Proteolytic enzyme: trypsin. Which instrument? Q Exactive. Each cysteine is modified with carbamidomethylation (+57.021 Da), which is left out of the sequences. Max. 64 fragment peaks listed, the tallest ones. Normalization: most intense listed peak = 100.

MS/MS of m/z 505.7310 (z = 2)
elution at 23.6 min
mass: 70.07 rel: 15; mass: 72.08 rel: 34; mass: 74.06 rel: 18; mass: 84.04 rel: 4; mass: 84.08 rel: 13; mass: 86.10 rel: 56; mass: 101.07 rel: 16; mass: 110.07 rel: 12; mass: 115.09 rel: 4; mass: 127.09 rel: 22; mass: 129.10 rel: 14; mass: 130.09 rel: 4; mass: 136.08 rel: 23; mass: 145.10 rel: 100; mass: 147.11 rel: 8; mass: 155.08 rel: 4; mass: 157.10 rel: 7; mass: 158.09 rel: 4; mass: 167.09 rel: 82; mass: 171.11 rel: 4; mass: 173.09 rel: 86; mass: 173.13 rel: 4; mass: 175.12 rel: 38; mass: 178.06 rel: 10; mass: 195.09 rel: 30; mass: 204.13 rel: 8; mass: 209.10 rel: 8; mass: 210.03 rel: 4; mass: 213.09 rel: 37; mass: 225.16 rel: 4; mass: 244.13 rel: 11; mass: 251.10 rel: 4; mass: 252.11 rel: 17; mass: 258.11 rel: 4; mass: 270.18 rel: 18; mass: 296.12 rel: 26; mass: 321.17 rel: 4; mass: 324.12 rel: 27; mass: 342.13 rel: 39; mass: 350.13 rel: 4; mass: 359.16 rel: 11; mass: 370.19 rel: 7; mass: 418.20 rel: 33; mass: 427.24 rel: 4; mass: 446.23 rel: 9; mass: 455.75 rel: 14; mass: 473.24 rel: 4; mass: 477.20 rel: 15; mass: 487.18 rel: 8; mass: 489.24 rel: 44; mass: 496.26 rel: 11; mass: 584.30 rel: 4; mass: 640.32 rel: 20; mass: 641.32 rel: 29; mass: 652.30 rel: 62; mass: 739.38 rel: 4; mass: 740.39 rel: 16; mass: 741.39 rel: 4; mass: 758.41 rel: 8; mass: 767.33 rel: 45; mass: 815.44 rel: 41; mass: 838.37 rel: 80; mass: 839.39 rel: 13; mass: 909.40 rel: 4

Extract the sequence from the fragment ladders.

The neutral mass is 1009.447 Da for the 2+ precursor at m/z 505.7310.

The y series goes from the C-terminus, and its starting value is water plus a proton (19.018):
y1 175.12: +156.10 = R
y? 418.20: +243.08 = a gap that fits D + Q, or E + N (order open)
y? 489.24: +71.04 = A
y? 652.30: +163.06 = Y
y? 767.33: +115.03 = D
y? 838.37: +71.04 = A
y? 909.40: +71.03 = A
Step from the final y ion to the whole peptide (MH+): 101.05 = T

b series | from N-terminus | start H+ (1.007):
b2 173.09: +172.08 = a gap that fits A + T (order open)
b3 244.13: +71.04 = A
b4 359.16: +115.03 = D

These singly charged ions give only part of the sequence: TAADYA[243.08]R.

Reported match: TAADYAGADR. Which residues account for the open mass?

GAD weighs 243.086, for the gap of 243.08.
Total: 1009.446 Da calculated, 1009.447 Da from the precursor.

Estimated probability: 99%
Fragment ions: a2 (145.10), b2 (173.09), y8 (838.37), y6 (652.30), y7 (767.33), y5 (489.24), y1 (175.12), y4 (418.20), Imm-Y (136.08), a1 (74.06), b3 (244.13), b4 (359.16), internal AAD (258.11), y9 (909.40), y1-NH3 (158.09), b2-H2O (155.08), internal ADY (350.13)